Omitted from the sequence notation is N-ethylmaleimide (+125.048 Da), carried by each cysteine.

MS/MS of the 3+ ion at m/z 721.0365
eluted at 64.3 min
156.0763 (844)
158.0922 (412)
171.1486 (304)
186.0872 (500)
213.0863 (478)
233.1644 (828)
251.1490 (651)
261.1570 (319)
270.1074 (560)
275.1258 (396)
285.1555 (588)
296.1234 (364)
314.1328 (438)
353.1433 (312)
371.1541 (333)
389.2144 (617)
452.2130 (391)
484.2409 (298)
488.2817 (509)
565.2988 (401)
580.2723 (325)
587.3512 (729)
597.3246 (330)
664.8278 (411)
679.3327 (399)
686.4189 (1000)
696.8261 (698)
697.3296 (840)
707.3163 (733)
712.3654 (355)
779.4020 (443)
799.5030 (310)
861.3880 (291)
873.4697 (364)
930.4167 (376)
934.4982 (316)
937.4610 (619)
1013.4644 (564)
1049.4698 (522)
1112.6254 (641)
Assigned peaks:
- 251.1490: b(2)
- 261.1570: y(2)
- 296.1234: int(TPD-H2O)
- 314.1328: int(TPD)
- 389.2144: y(4)
- 488.2817: y(5)
- 587.3512: y(6)
- 686.4189: y(7)
- 707.3163: b(5)
- 799.5030: y(8)
- 861.3880: b(7)
- 930.4167: b(8)-H2O
- 1049.4698: b(9)
- 1112.6254: y(11)
Potential peptides:
* IHLDCPGSTPDTIVVVAGNK: very high, 99%
Elemental formula: C94H153N25O31S
Calculated mass: 2160.0885 Da
Explained intensity: 38%
Bond coverage: 10 of 19
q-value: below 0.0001
Precursor neutral mass: 2160.088 Da
Likely interfering peptide: NAVSQFVSSM(+15.99)SASADVLAM(+15.99)SK/3 at m/z 721.34, with b(2) 186.0872, b(3) 285.1555, y(4) 452.2130, y(5) 565.2988, y(9) 937.4610

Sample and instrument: Taxon: Rattus norvegicus. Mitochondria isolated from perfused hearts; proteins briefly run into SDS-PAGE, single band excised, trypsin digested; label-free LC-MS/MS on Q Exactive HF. Sample conditions: material: cardiac mitochondria; treatment: ex vivo ischemia-reperfusion; medium: hyperglycemic Krebs-Henseleit buffer. The digestion used trypsin. Instrument for these spectra: Q Exactive HF.